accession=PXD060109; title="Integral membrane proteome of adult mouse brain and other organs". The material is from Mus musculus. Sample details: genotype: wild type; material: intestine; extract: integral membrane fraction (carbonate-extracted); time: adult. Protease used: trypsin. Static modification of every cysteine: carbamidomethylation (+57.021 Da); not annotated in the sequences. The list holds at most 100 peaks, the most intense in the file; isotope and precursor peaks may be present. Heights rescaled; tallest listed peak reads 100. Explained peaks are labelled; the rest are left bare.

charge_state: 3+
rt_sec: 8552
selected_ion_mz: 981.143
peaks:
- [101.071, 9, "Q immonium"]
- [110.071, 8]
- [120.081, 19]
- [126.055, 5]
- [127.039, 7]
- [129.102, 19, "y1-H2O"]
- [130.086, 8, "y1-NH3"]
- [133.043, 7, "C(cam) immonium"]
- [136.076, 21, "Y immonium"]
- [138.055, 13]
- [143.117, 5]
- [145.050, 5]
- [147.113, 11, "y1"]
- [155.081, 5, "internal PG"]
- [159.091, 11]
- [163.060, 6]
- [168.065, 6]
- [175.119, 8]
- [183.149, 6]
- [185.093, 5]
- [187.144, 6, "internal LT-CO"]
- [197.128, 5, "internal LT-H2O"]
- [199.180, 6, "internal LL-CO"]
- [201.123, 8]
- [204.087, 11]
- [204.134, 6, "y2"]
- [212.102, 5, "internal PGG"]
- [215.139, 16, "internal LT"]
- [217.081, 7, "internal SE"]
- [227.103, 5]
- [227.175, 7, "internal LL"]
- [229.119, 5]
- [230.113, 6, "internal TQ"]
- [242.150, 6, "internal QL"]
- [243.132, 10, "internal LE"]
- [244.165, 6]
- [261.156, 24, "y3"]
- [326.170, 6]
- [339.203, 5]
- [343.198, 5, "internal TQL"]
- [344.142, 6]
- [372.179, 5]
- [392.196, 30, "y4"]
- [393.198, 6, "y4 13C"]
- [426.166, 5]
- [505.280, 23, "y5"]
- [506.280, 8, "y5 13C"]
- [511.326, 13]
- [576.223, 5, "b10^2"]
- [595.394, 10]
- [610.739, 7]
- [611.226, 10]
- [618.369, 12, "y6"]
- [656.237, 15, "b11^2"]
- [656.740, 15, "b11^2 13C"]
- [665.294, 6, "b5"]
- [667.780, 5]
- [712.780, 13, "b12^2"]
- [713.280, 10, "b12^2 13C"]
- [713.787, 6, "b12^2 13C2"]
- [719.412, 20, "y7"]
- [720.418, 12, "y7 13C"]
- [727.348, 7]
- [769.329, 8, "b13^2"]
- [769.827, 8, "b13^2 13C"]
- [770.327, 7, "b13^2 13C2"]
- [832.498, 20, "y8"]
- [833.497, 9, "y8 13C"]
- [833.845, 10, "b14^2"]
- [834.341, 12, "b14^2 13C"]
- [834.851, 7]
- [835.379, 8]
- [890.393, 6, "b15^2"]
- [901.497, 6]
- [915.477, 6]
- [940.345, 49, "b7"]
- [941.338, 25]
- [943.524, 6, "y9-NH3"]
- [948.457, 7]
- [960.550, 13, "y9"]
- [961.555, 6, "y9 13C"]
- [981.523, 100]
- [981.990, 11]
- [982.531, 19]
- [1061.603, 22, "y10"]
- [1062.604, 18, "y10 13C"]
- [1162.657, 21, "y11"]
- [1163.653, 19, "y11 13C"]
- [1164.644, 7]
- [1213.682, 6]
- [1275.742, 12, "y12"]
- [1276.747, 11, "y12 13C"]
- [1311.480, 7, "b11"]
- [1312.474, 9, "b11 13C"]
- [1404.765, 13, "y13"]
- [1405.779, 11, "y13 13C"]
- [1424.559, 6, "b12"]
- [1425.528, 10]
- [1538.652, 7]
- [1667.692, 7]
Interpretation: YRSEECDPGGCLLELTTQLTIIMGGK
How sure: 99%
Mods: only the fixed ones
Elemental formula: C124H205N33O43S3
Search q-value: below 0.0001
Protein: Anoctamin-6 (Ano6, Q6P9J9)
Location: 591-616
Species: Mus musculus
Residues whose order the peaks leave open: Y1-E5, C6-D7, P8-G10